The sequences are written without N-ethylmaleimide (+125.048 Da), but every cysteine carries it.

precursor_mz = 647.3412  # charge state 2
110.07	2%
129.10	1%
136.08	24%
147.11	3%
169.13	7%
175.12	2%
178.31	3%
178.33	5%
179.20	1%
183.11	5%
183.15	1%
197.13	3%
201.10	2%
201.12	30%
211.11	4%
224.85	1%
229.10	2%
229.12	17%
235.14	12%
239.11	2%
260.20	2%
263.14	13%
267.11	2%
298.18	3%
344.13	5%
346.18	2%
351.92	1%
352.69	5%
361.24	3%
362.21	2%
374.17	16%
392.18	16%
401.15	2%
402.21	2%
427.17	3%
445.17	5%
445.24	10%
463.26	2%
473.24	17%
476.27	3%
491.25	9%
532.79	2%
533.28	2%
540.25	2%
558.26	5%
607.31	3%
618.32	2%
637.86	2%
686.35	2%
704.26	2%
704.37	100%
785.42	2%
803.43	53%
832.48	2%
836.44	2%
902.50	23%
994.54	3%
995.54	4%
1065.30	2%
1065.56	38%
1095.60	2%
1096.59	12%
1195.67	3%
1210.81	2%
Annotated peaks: 129.10 y1-18 | 136.08 imm. Y | 147.11 y1 | 169.13 int(VP-28) | 197.13 int(VP) | 201.12 a2 | 211.11 b2-18 | 229.12 b2 | 235.14 int(VY-28) | 260.20 y2 | 263.14 int(VY) | 344.13 int(PMD) | 352.69 y6^2 | 361.24 y3 | 362.21 int(VYV) | 374.17 b3-18 | 392.18 b3 | 402.21 y7^2 | 445.17 int(PMDT) | 463.26 a4 | 473.24 b4-18 | 476.27 y4 | 491.25 b4 | 533.28 y9^2 | 558.26 int(PMDTI) | 607.31 y5 | 686.35 y6-18 | 704.37 y6 | 785.42 y7-18 | 803.43 y7 | 902.50 y8 | 1065.56 y9
Proposed peptides:
1. EVYVVPMDTIK (0.99)
Molecular formula: C59H96N12O18S
Error: -0.6 ppm
Cleavages seen: 9 of 10
Precursor neutral mass: 1292.668 Da

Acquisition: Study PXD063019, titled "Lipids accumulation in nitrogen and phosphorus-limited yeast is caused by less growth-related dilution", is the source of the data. The study covers Yarrowia lipolytica and Rhodotorula toruloides. Cleaved with trypsin. Which fragmentation method? HCD.